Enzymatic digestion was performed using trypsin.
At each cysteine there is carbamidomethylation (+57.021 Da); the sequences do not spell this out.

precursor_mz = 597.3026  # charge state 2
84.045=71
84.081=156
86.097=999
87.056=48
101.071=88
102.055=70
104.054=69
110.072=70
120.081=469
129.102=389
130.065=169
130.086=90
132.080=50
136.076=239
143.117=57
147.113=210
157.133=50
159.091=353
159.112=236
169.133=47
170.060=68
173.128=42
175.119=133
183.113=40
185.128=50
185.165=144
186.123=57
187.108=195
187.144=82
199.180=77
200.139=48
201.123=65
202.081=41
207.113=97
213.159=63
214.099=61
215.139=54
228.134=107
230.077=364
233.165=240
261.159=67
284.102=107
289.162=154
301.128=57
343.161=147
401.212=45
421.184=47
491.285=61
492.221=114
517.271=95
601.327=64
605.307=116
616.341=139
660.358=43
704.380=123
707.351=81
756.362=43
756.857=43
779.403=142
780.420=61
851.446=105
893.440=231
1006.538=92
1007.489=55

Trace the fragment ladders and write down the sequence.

The uncharged mass of the precursor at m/z 597.3026 (2+) is 1192.591 Da.

Reading the y ions from the C-terminus, with water plus a proton (19.018) as the start:
y1 147.113: +128.095 = K
y2 261.159: +114.046 = N
y3 421.184: +160.025 = C(+57.02)
y4 492.221: +71.037 = A
y5 605.307: +113.086 = L/I
y6 704.380: +99.073 = V
y7 851.446: +147.066 = F
How far from the last y ion to MH+? 342.15 = a gap that this step does not resolve

The b series is read from the N-terminus and starts from a proton (1.007):
b2 230.077: +229.070 = possibly D + N (order not shown)
b3 343.161: +113.084 = L/I

The steps fix {229.070}LFVLACNK, where a mass stands for residues that they leave open. L is written for L/I.

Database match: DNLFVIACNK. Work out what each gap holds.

229.070 Da is DN, whose residues add up to 229.070.
The whole peptide comes to 1192.591 Da, against 1192.591 measured.

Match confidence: very high, 99%
Interpreted peaks:
imm(L/I): 86.097
imm(F): 120.081
y1-H2O: 129.102
b2: 230.077
y1: 147.113
imm(K-NH3): 84.081
b3: 343.161
y6: 704.380
y5: 605.307
y4: 492.221
y7: 851.446
y1-NH3: 130.086
y2: 261.159
imm(N): 87.056
y3: 421.184
a2: 202.081
Looks chimeric with: SVINYVLDNR, charge 2, m/z 596.82; its peaks: y1 175.119, b2 187.108, y2 289.162, y4 517.271, y5 616.341, y6 779.403, y8 1006.538